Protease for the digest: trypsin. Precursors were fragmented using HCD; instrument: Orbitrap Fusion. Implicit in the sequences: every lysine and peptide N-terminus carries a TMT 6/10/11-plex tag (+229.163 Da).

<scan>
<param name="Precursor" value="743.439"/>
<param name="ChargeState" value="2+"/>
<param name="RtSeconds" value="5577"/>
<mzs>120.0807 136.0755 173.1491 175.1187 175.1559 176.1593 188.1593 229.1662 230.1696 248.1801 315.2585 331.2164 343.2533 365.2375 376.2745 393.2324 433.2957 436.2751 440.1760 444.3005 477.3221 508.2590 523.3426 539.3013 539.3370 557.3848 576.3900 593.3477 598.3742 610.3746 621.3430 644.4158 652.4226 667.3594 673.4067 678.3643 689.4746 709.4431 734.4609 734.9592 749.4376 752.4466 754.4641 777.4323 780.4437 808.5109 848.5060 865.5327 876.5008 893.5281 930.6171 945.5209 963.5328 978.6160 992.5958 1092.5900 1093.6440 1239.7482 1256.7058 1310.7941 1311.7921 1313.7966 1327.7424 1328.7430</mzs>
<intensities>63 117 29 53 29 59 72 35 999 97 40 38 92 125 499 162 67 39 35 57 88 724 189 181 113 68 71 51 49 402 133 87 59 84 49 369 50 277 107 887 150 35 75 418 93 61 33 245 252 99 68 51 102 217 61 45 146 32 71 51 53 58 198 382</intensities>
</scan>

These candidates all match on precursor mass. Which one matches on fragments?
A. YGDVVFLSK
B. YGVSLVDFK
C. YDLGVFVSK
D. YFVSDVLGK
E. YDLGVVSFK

The answer is E, YDLGVVSFK. Matched b and y ions: 4 for A, 7 for B, 11 for C, 4 for D and 15 for E.

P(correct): 99%
Peak labels: 120.0807: imm F; 136.0755: imm Y; 230.1696: tag ion; 365.2375: a1; 376.2745: y1; 393.2324: b1; 508.2590: b2; 523.3426: y2; 593.3477: a3; 610.3746: y3; 621.3430: b3; 678.3643: b4; 709.4431: y4; 749.4376: a5; 777.4323: b5; 808.5109: y5; 848.5060: y6-NH3; 865.5327: y6; 876.5008: b6; 945.5209: b7-H2O; 963.5328: b7; 978.6160: y7; 1092.5900: b8-H2O; 1093.6440: y8